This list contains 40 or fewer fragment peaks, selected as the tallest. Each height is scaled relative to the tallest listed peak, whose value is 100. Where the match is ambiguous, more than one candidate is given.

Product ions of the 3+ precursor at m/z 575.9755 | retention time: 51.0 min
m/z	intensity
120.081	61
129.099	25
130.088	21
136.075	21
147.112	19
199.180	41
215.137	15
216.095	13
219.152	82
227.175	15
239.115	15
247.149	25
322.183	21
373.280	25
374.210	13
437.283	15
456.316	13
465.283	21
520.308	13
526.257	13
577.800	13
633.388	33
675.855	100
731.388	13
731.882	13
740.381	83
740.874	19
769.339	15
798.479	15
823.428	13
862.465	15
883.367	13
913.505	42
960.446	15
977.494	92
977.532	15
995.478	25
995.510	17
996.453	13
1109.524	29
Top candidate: FVEPVYAAIREEFR [90%]
Modifications: none
Elemental formula: C81H120N20O22
Calculated mass: 1724.8886 Da
Mass error: +9.3 ppm
Matched intensity: 40%
Cleavages seen: 4 of 13
Protein match: Peptidase A1 domain-containing protein (F8388_015860, A0A7J6FVU1)
Taxon: Cannabis sativa
Residues whose order the peaks leave open: F1-V2, P4-V5, Y6-E12, F13-R14
Labelled peaks:
120.08: Imm-F
136.08: Imm-Y
219.15: a2
247.15: b2
322.18: y2
577.80: y9^2
675.86: y11^2
731.39: y12-H2O^2
731.88: y12-NH3^2
740.38: y12^2

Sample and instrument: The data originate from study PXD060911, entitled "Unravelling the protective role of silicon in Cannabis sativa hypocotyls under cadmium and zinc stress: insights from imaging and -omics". This sample is of Cannabis sativa origin. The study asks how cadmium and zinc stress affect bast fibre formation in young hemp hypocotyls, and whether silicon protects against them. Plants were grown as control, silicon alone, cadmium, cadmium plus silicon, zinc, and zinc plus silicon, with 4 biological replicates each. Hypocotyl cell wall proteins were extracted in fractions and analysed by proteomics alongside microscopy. Recorded for this sample: material: hypocotyl; treatment: cadmium + silicon. Digestion was done with trypsin. The peptide ions were fragmented by CID; the mass spectrometer was TripleTOF 6600.